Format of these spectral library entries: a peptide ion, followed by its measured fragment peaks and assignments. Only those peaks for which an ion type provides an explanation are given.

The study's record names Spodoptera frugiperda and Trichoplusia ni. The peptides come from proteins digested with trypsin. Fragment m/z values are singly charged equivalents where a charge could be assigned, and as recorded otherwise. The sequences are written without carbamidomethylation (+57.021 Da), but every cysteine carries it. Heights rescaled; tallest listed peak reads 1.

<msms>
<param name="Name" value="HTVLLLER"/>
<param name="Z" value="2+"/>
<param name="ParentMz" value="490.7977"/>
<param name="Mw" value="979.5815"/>
<mz_values>158.092 175.119 211.120 221.103 239.114 304.161 320.170 400.218 417.244 451.267 513.307 530.331 564.352 643.415 742.483 825.517 843.531 980.592</mz_values>
<intensity_values>0.018 0.176 0.075 0.045 0.304 0.021 0.046 0.042 0.061 0.046 0.016 0.107 0.021 0.293 0.810 0.021 1.000 0.419</intensity_values>
<ann>"y(1)-NH3" "y(1)" "a(2)" "b(2)-H2O" "b(2)" "y(2)" "b(3)-H2O" "y(3)-NH3" "y(3)" "b(4)" "y(4)-NH3" "y(4)" "b(5)" "y(5)" "y(6)" "y(7)-H2O" "y(7)" "prec"</ann>
</msms>
Chance of being right: 99%